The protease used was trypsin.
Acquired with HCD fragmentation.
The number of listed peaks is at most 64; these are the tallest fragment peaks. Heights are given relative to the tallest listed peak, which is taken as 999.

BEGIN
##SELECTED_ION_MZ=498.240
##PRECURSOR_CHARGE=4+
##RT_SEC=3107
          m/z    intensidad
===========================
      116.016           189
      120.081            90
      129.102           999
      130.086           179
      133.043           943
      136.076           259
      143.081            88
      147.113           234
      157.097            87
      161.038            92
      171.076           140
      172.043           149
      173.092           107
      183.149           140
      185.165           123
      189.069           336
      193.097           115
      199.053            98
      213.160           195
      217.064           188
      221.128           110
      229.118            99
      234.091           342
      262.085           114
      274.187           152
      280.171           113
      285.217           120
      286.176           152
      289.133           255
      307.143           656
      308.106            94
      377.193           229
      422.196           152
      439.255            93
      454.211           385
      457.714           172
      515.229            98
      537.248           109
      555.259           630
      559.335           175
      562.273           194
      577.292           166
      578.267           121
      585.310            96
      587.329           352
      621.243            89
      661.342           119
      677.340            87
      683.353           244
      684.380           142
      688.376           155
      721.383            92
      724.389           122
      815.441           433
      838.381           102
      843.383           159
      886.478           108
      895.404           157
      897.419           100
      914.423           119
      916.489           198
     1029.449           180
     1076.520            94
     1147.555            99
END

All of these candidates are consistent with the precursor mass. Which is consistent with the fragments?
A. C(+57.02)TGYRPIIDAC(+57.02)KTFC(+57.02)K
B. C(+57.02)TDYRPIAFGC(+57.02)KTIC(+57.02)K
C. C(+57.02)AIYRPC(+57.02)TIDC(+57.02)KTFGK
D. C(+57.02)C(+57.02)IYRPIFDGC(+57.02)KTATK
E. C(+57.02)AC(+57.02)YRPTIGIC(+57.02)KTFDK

A. The matched b and y ions number 14 for A, 3 for B, 1 for C, 1 for D and 1 for E.

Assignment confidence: confident
Annotated peaks: 120.08: F immonium; 129.10: y1-H2O; 130.09: y1-NH3; 133.04: a1; 136.08: Y immonium; 147.11: y1; 229.12: internal ID; 234.09: a2; 262.09: b2; 289.13: y2-H2O; 307.14: y2; 308.11: internal FC(+57.02); 377.19: internal GYR; 422.20: y6(2+); 439.26: internal PIID; 454.21: y3; 457.71: y7(2+); 515.23: y8(2+); 537.25: y4-H2O; 555.26: y4; 621.24: b5-NH3; 683.35: y5; 843.38: y6; 914.42: y7; 1029.45: y8; 1076.52: b9; 1147.56: b10